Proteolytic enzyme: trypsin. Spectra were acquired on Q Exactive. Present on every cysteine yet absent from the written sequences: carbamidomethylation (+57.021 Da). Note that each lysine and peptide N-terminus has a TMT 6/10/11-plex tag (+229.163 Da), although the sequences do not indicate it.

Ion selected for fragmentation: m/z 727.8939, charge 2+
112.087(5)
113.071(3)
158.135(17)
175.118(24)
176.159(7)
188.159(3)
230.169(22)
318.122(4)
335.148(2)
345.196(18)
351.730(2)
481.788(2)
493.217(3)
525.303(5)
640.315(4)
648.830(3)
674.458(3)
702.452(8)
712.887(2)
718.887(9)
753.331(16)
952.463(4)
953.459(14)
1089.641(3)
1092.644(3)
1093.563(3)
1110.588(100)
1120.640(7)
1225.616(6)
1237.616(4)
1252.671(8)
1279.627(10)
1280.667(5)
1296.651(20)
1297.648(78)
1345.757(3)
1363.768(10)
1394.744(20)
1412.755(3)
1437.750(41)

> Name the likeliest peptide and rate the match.
DKPYSACR [99%]

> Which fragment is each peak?
  112.087 R-NH3 immonium
  175.118 y1
  230.169 whole tag
  318.122 y2-NH3
  335.148 y2
  345.196 b1
  481.788 b4^2
  493.217 y4
  525.303 b5^2
  674.458 a2
  702.452 b2
  718.887 precursor-H2O^2
  753.331 y6
  1092.644 a6
  1093.563 y7-NH3
  1110.588 y7
  1120.640 b6
  1252.671 a7
  1280.667 b7

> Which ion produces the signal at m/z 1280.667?
The signal at m/z 1280.667 corresponds to b7, namely the first 7 residues (DKPYSAC), charge 1+.

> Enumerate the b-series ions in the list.
b1, b2, b4, b5, b6 and b7.